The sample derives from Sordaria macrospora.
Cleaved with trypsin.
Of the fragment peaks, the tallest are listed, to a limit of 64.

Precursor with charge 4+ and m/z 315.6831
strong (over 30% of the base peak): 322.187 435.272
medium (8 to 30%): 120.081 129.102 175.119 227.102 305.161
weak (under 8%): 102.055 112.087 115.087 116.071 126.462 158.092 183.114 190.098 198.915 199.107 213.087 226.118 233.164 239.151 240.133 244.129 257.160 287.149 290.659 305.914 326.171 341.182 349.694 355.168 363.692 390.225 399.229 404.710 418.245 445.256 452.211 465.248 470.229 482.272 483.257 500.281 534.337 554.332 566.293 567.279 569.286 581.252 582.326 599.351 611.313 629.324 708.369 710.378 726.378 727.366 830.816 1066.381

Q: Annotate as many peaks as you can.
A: {"175.12": "y1+ +R", "322.19": "y2+ +F", "435.27": "y3+ +L", "534.34": "y4+ +V", "257.16": "b2+ +KQ", "500.28": "b4+ +KD", "726.38": "b6+ +PE", "363.69": "b6++", "158.09": "y1-NH3+", "305.16": "y2-NH3+", "418.25": "y3-NH3+", "239.15": "b2-H2O+", "240.13": "b2-NH3+", "482.27": "b4-H2O+", "483.26": "b4-NH3+", "290.66": "b5-NH3++", "708.37": "b6-H2O+", "404.71": "b7-NH3++", "199.11": "internal PE-CO", "213.09": "internal DP", "227.10": "internal PE", "244.13": "internal KD", "326.17": "internal PEV", "341.18": "internal KDP", "102.06": "E immonium", "112.09": "R-NH3 immonium"}

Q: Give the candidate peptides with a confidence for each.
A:
- KQKDPEVLFR (almost certain)